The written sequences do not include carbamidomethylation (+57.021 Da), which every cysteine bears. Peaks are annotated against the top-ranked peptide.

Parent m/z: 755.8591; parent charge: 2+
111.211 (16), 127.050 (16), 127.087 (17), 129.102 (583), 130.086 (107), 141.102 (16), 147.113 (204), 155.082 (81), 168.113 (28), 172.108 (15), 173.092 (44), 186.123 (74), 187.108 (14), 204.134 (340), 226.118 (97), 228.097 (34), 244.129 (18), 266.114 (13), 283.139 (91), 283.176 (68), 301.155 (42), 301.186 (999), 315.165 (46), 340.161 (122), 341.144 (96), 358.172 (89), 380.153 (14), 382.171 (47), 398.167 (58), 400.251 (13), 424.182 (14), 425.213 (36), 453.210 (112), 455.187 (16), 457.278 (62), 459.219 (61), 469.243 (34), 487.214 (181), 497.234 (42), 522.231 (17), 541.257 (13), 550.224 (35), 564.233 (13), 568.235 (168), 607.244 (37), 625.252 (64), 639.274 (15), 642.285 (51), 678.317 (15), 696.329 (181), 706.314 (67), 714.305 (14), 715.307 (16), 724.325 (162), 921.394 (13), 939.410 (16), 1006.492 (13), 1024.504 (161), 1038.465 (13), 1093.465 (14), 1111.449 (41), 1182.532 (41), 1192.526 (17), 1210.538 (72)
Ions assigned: 147.113 = y1 +K | 204.134 = y2 +G | 301.186 = y3 +P | 400.251 = y4 +V | 457.278 = y5 +G | 1024.504 = y12 | 358.172 = b4 | 487.214 = b5 +E | 714.305 = b8 +P(+15.99)GG | 939.410 = b11 +PGA | 1210.538 = b14 +DGV | 129.102 = y1-H2O | 130.086 = y1-NH3 | 186.123 = y2-H2O | 187.108 = y2-NH3 | 283.176 = y3-H2O | 1006.492 = y12-H2O | 283.139 = b3-H2O | 340.161 = b4-H2O | 341.144 = b4-NH3 | 639.274 = b7-H2O | 1192.526 = b14-H2O | 459.219 = a5 | 1182.532 = a14 | 127.087 = GP-CO internal | 155.082 = GP internal | 226.118 = PGA internal | 228.097 = P(+15.99)GG internal | 244.129 = DK internal | 315.165 = KGE internal | 382.171 = P(+15.99)GGPG internal | 398.167 = PGADG internal | 453.210 = P(+15.99)GGPGA internal | 497.234 = PGADGV internal
Possible sequences:
1. GDKGEP(+15.99)GGPGADGVPGK (confidence 70%)
Observed mass: 1509.704 Da

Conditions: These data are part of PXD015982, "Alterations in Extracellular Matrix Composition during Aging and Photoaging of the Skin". Sample from Homo sapiens. Sample details: material: skin, forearm (sun-exposed); extract: cellular fraction (NaCl/CHAPS). The proteins had been digested by trypsin. Measurements were performed with LTQ Orbitrap Velos as the instrument.